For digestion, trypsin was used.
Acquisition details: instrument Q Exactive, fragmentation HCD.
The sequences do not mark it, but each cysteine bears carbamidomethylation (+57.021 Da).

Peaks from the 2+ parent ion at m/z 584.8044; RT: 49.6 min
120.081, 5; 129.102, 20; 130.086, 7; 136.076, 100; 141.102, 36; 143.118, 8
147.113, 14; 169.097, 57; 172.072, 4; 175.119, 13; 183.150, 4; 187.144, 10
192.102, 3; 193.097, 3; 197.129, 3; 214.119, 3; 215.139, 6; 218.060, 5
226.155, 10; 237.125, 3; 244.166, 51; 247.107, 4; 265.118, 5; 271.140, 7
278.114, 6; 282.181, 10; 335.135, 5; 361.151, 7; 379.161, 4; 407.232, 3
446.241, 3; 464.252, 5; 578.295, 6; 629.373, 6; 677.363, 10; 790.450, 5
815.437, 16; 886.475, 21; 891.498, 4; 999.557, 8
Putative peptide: GGYTLVNGYPK (0.99)
Modifications: none
Molecular formula: C54H81N13O16
Monoisotopic mass: 1167.5924 Da
Bonds covered: 8 of 10
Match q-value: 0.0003
Precursor neutral mass: 1167.594 Da
Fragment ions: 136.076 -> immonium Y; 244.166 -> y2; 129.102 -> y1-H2O; 147.113 -> y1; 677.363 -> y6; 187.144 -> internal TL-CO; 226.155 -> y2-H2O; 361.151 -> b4-H2O; 130.086 -> y1-NH3; 271.140 -> internal VNG; 578.295 -> y5; 215.139 -> internal TL; 278.114 -> b3; 790.450 -> y7; 335.135 -> internal NGY; 464.252 -> y4; 265.118 -> internal YT; 891.498 -> y8; 247.107 -> internal YT-H2O; 379.161 -> b4; 172.072 -> internal NG; 214.119 -> internal VN; 237.125 -> internal YT-CO; 446.241 -> y4-H2O; 407.232 -> y3; 197.129 -> internal TL-H2O